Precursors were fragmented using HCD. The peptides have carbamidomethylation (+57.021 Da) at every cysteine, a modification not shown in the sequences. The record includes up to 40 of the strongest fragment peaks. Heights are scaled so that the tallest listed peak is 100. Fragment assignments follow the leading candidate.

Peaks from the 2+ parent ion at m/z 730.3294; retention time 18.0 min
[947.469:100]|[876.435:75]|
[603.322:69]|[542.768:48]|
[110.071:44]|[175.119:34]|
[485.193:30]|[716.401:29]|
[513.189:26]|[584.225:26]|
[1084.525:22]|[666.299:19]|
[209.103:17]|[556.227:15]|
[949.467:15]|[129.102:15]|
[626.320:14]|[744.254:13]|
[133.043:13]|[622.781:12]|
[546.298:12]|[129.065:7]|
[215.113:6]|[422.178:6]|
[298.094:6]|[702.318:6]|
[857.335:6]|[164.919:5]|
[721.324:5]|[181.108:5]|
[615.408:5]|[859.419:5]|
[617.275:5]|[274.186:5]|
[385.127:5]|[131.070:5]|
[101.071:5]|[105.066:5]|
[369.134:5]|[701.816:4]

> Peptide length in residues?
Peptide length = 13 residues.

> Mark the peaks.
110.07: immonium H; 133.04: immonium C(cam); 175.12: y1; 181.11: int HA-CO; 209.10: int HA; 274.19: y2; 298.09: int CH; 369.13: int CHA; 485.19: a4; 513.19: b4; 542.77: y10++; 546.30: y5; 556.23: a5; 584.23: b5; 603.32: y6; 622.78: y11++; 716.40: y7; 721.32: precursor-H2O++; 744.25: b6; 857.34: b7; 859.42: y8-NH3; 876.44: y8; 947.47: y9; 1084.53: y10

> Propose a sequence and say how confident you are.
(+43.01)-ATCHACIGGTNVR - confident

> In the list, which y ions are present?
y1, y2, y5, y6, y7, y8, y9, y10 and y11.

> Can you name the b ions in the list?
b4, b5, b6 and b7.

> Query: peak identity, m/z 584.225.
m/z 584.225 is identified as b5, representing the first 5 residues (ATCHA), charge 1+.

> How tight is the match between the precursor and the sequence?
Calculation gives m/z 730.3301, hence an error of -0.9 ppm.